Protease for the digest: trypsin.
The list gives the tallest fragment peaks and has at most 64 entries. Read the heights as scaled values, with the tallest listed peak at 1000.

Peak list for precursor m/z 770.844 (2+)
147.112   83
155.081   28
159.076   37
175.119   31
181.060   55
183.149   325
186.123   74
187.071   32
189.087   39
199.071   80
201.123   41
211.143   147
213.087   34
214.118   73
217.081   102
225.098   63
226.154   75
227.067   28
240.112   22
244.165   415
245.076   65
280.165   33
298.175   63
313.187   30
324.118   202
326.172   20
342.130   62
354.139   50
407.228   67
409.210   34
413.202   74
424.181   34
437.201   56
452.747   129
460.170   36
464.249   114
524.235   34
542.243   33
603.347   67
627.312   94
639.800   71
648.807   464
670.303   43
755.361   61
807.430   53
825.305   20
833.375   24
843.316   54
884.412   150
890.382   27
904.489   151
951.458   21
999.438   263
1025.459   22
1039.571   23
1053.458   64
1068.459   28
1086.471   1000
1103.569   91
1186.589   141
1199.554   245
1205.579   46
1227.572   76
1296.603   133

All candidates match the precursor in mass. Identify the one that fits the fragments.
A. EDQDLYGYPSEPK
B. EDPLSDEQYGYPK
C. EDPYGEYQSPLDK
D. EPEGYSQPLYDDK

B (EDPLSDEQYGYPK).

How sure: high
Ions assigned: 147.112 (y1+), 183.149 (int(PL-CO)), 201.123 (int(LS)), 211.143 (int(PL)), 213.087 (int(DP)), 217.081 (a2+), 226.154 (y2-H2O+), 227.067 (b2-H2O+), 244.165 (y2+), 245.076 (b2+), 280.165 (int(PLS-H2O)), 298.175 (int(PLS)), 324.118 (b3-H2O+), 326.172 (int(DPL)), 342.130 (b3+), 407.228 (y3+), 413.202 (int(DPLS)), 437.201 (b4-H2O+), 460.170 (int(SDEQ)), 464.249 (y4+), 524.235 (b5-H2O+), 542.243 (b5+), 627.312 (y5+), 639.800 (y11-H2O++), 648.807 (y11++), 670.303 (int(PLSDEQ)), 884.412 (y7+), 999.438 (y8+), 1068.459 (y9-H2O+), 1086.471 (y9+), 1199.554 (y10+), 1296.603 (y11+)